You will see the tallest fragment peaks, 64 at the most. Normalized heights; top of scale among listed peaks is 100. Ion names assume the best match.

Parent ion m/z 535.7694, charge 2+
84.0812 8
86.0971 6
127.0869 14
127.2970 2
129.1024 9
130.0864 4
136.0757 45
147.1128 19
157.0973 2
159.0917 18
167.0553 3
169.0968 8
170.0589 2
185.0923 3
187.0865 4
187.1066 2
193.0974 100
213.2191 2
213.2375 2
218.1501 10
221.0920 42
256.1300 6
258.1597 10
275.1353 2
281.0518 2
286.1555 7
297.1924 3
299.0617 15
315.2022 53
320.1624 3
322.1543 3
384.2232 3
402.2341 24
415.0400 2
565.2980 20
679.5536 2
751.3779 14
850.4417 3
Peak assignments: 84.0812 Imm-K-NH3, 129.1024 y1-H2O, 130.0864 y1-NH3, 136.0757 Imm-Y, 147.1128 y1, 157.0973 int(SP-CO), 159.0917 Imm-W, 169.0968 int(PA), 185.0923 int(SP), 193.0974 a2, 218.1501 y2, 221.0920 b2, 256.1300 int(SPA), 258.1597 int(VW-CO), 286.1555 int(VW), 297.1924 y3-H2O, 315.2022 y3, 320.1624 b3, 384.2232 y4-H2O, 402.2341 y4, 565.2980 y5, 751.3779 y6, 850.4417 y7
Sequence: GYVWYSPAK, probability 99%
Chemical formula: C53H71N11O13 | Monoisotopic mass: 1069.5233 Da | Mass error: +0.9 ppm | Intensity explained: 87% | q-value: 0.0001 | Precursor neutral mass: 1069.524 Da | Residues whose order the peaks leave open: G1-Y2

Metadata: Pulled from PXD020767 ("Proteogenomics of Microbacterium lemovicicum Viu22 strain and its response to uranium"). The sample analysed here came from Microbacterium sp. LEw-1055. Recorded for this sample: strain: Viu22. Digestion protease: trypsin. Data were collected on Q Exactive HF.